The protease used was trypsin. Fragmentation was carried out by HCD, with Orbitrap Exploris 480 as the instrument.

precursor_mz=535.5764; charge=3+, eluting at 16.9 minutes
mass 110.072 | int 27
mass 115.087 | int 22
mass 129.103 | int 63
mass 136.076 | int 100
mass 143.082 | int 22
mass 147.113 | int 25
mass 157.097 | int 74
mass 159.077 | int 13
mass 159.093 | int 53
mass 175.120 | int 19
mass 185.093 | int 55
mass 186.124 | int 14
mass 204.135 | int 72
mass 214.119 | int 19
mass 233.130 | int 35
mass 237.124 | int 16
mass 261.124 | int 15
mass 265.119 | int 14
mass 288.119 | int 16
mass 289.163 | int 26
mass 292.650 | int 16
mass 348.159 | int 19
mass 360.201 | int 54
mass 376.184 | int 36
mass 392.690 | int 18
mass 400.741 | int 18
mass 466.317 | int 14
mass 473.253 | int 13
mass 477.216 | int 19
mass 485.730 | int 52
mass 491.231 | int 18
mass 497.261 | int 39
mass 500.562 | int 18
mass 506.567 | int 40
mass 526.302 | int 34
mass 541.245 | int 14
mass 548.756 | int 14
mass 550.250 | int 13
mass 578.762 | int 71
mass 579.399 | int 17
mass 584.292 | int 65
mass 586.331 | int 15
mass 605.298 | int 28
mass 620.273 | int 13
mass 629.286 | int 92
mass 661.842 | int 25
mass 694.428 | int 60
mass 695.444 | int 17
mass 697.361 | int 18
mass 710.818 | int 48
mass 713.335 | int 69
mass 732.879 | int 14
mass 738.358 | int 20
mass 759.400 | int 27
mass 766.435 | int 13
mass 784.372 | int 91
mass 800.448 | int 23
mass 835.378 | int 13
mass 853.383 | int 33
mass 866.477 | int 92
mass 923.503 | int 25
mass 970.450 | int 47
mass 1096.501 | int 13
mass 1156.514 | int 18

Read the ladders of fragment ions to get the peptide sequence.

The 3+ precursor at m/z 535.5764 corresponds to a neutral mass of 1603.707 Da.

From the C-terminus, the y series, with water plus one proton (19.018) as its origin:
y1 175.120: +156.102 = R
y 289.163: +114.043 = possibly N, or G + G
y 360.201: +71.038 = A
y 497.261: +137.060 = H
y 584.292: +87.031 = S
y 713.335: +129.043 = E
y 784.372: +71.037 = A
y 970.450: +186.078 = W
y 1156.514: +186.064 = a gap that could be W, or A + D, or E + G
From the final y ion to the whole peptide (MH+): 448.20 = a gap of unknown composition

The b series is read from the N-terminus and starts from a proton (1.007):
b2 185.093: +184.086 = a gap that could be P + S
b3 348.159: +163.066 = Y

b 348.159 plus y 1156.514 differs from the neutral mass plus two protons by 101.05 = T

So far the sequence reads (184.086 Da)YT(186.064 Da)WAESHA(114.043 Da)R, with masses in place of the unread parts.

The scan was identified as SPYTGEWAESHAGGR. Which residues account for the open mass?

SP accounts for the 184.086 gap (calc. 184.085).
GE accounts for the 186.064 gap (calc. 186.064).
GG accounts for the 114.043 gap (calc. 114.043).
Peptide mass: 1603.702 Da (calculated).

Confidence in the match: 99%
Interpreted peaks: 110.07 immonium H, 136.08 immonium Y, 157.10 a2, 159.08 internal-TG, 159.09 immonium W, 175.12 y1, 185.09 b2, 233.13 internal-PY-CO, 237.12 internal-YT-CO, 261.12 internal-PY, 265.12 internal-YT, 288.12 internal-TGE, 289.16 y3, 292.65 y6^2, 348.16 b3, 360.20 y4, 392.69 y8^2, 477.22 y9-NH3^2, 485.73 y9^2, 497.26 y5, 506.57 y14^3, 541.25 y10-H2O^2, 550.25 y10^2, 578.76 y11^2, 584.29 y6, 629.29 y12^2, 710.82 y13^2, 713.34 y7, 784.37 y8, 970.45 y9, 1156.51 y11
Another precursor seems to contribute: AAAALLDKDGGYTANR, 3+, precursor 536.28. Ions: 143.08 b2, 214.12 b3, 738.36 y7, 853.38 y8, 1096.50 y10